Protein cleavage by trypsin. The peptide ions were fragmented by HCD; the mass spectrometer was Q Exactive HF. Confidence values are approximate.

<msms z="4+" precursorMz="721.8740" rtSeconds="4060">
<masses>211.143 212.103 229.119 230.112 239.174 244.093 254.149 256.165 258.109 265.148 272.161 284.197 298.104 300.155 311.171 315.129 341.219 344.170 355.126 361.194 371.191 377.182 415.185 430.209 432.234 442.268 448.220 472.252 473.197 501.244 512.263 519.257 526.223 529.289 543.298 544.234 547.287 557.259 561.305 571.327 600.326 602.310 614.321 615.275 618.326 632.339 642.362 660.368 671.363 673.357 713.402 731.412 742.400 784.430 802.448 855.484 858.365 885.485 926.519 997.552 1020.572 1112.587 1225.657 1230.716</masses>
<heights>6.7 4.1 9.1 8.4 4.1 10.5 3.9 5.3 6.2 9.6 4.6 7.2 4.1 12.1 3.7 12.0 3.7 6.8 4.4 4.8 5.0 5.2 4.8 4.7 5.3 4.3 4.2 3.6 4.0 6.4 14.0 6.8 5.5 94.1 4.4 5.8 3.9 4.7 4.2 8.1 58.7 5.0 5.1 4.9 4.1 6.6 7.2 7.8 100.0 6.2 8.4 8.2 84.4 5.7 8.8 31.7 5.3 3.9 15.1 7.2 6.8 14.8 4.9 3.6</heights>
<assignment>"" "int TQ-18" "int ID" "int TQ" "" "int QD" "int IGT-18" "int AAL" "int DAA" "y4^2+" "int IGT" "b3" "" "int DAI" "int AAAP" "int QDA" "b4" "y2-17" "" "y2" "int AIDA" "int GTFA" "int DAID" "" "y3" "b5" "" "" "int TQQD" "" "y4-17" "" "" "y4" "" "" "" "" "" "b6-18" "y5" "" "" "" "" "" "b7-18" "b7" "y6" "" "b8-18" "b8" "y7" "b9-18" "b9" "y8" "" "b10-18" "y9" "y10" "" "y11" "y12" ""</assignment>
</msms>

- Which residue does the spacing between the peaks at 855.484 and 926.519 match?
  The match is alanine (A): gap 71.035, residue mass 71.037.

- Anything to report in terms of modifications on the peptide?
  No modification to report.

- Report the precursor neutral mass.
  2883.467 Da, which is the difference m/z − 1.00728 multiplied by 4.

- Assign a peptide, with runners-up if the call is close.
  AVIGTFAAATQQDAQDAIDAALAAAPAWR
Assignment confidence: secure

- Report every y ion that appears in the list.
  y2, y3, y4, y5, y6, y7, y8, y9, y10, y11 and y12.

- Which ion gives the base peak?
  The peak at m/z 671.363 belongs to y6, i.e. the last 6 residues (AAPAWR), charge 1+.

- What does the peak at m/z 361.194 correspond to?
  m/z 361.194 is due to y2, that is, the last 2 residues (WR), charge 1+.